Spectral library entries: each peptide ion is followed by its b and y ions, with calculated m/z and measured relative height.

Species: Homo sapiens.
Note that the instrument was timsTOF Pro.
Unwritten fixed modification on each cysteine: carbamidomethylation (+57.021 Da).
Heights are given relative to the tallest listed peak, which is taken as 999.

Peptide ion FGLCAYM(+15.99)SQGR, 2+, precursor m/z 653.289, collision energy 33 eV
'205.097': 267 = b2
'232.140': 282 = y2
'318.181': 232 = b3
'360.199': 363 = y3
'447.231': 525 = y4
'478.212': 116 = b4
'549.249': 429 = b5
'594.266': 999 = y5
'712.312': 207 = b6
'757.330': 338 = y6
'828.367': 596 = y7
'859.348': 121 = b7
'946.380': 50 = b8
'988.398': 842 = y8
'1074.438': 141 = b9
'1101.482': 232 = y9
'1158.503': 353 = y10

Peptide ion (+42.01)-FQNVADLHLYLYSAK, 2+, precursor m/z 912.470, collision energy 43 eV
'305.182': 283 = y3
'318.145': 592 = b2
'432.188': 999 = b3
'468.245': 407 = y4
'531.256': 709 = b4
'581.329': 419 = y5
'602.293': 192 = b5
'717.320': 464 = b6
'744.393': 207 = y6
'830.404': 41 = b7
'857.477': 113 = y7
'967.463': 132 = b8
'994.536': 264 = y8
'1080.547': 41 = b9
'1107.620': 173 = y9
'1222.647': 113 = y10
'1243.611': 170 = b10
'1293.684': 366 = y11
'1356.695': 117 = b11
'1392.752': 151 = y12
'1506.795': 87 = y13

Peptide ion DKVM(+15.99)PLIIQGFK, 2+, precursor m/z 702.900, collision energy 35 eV
'244.129': 440 = b2
'343.198': 756 = b3
'351.203': 756 = y3
'479.261': 342 = y4
'490.233': 631 = b4
'587.286': 309 = b5
'592.345': 657 = y5
'700.370': 184 = b6
'705.429': 381 = y6
'813.454': 381 = b7
'818.513': 447 = y7
'915.566': 999 = y8
'926.538': 131 = b8
'1054.597': 237 = b9
'1062.602': 151 = y9
'1111.618': 66 = b10
'1161.670': 394 = y10

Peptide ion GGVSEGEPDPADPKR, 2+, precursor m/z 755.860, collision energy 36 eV
'400.267': 999 = y3
'487.215': 321 = b6
'586.331': 550 = y5
'616.257': 779 = b7
'683.383': 623 = y6
'798.410': 376 = y7
'895.463': 724 = y8
'1024.506': 367 = y9
'1081.527': 376 = y10
'1111.454': 358 = b12
'1210.570': 101 = y11
'1297.602': 110 = y12

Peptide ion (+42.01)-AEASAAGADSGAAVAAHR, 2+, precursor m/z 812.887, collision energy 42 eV
'243.098': 482 = b2
'312.178': 297 = y2
'314.135': 999 = b3
'383.215': 59 = y3
'401.167': 595 = b4
'454.252': 470 = y4
'472.204': 577 = b5
'543.241': 725 = b6
'553.320': 725 = y5
'600.262': 934 = b7
'624.358': 315 = y6
'671.299': 291 = b8
'695.395': 422 = y7
'752.416': 351 = y8
'786.326': 238 = b9
'839.448': 619 = y9
'873.358': 613 = b10
'954.475': 672 = y10
'1001.417': 285 = b12
'1025.512': 291 = y11
'1072.454': 303 = b13
'1082.534': 482 = y12
'1153.571': 565 = y13
'1224.608': 143 = y14
'1242.560': 71 = b15
'1311.640': 280 = y15
'1450.656': 178 = b17

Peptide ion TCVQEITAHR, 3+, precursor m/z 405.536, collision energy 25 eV
'242.635': 543 = y4++
'262.086': 466 = b2
'312.178': 643 = y2
'361.154': 240 = b3
'363.698': 408 = y6++
'383.215': 447 = y3
'427.728': 375 = y7++
'484.263': 999 = y4
'489.213': 346 = b4
'597.347': 423 = y5
'618.255': 250 = b5
'726.389': 500 = y6
'854.448': 653 = y7